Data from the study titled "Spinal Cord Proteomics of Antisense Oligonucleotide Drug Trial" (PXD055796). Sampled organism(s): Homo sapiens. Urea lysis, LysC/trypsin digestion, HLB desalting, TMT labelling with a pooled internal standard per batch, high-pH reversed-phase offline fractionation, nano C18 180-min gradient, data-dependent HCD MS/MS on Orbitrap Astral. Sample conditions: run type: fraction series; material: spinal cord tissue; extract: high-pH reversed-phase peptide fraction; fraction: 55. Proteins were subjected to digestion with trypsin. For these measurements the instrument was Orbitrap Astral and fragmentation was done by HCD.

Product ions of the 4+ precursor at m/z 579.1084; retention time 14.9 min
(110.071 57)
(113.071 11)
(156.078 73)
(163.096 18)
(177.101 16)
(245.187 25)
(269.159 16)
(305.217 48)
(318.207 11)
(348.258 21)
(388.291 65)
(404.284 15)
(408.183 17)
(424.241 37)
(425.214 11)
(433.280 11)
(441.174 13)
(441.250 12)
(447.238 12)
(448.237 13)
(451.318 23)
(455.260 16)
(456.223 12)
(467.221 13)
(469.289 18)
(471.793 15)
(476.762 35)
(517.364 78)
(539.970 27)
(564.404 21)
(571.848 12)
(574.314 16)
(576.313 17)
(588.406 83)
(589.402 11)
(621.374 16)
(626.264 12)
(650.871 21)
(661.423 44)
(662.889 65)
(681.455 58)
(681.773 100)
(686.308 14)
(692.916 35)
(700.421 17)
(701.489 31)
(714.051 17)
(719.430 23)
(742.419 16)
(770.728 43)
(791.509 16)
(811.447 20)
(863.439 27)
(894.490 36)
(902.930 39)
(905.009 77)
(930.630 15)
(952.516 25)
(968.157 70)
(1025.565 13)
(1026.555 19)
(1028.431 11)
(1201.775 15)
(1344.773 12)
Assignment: (+304.21)-VLALLDK(+304.21)PPFLTQLH
How sure: 0.99
PTMs: a TMTpro tag on the N-terminus and a TMTpro tag on K7
Molecular formula: C98[13C]14H183N21[15N]4O26
Precursor error: -3.1 ppm
Cleavages seen: 8 of 14
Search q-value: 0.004
Source protein: Protein kinase C alpha type (PRKCA, P17252)
Location: 390-404
Peptide ends: one end was not made by the enzyme
Order not shown by the fragments: L5-D6, P8-Q13
Marked peaks: 156.078 (y1), 269.159 (y2), 952.516 (y8), 476.762 (y8^2), 692.916 (y9^2), 404.284 (b1), 517.364 (b2), 588.406 (b3), 701.489 (b4), 681.455 (b7^2), 661.423 (LDK(+304.21) internal), 110.071 (Imm-H)